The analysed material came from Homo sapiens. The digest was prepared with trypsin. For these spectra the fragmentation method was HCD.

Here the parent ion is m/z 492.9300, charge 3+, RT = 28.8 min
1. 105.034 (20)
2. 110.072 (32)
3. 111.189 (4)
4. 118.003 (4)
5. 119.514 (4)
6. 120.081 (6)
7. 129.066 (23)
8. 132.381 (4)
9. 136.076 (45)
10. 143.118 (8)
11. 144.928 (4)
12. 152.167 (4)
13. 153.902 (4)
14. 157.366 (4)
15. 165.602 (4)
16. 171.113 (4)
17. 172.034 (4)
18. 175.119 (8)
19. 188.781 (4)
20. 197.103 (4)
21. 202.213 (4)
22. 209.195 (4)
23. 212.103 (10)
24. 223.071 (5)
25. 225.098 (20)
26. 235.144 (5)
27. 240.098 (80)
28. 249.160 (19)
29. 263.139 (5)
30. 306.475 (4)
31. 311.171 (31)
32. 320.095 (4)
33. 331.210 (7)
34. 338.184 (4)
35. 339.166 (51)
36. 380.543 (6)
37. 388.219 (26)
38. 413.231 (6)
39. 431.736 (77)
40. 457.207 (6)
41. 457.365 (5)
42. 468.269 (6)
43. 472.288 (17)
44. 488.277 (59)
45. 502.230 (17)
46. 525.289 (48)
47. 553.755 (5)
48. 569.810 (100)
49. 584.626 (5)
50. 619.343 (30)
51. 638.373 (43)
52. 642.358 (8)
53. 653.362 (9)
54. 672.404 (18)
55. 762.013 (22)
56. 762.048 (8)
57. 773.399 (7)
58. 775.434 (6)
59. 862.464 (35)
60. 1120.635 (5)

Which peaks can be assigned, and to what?
110.072 immonium H; 136.076 immonium Y; 143.118 internal LG-28; 171.113 internal LG; 175.119 y1; 197.103 internal SH-28; 212.103 a2; 223.071 b2-17; 225.098 internal SH; 235.144 internal VY-28; 240.098 b2; 263.139 internal VY; 311.171 a3; 331.210 y3; 338.184 internal ISH; 339.166 b3; 388.219 y7^2+; 413.231 y11^3+; 431.736 y8^2+; 468.269 y4; 488.277 y9^2+; 502.230 b4; 525.289 y5; 569.810 y10^2+; 619.343 y11^2+; 638.373 y6; 775.434 y7; 862.464 y8

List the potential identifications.
[Gln->pyro-Glu]-QQVYISHLGHGVR
Confidence in the match: 0.99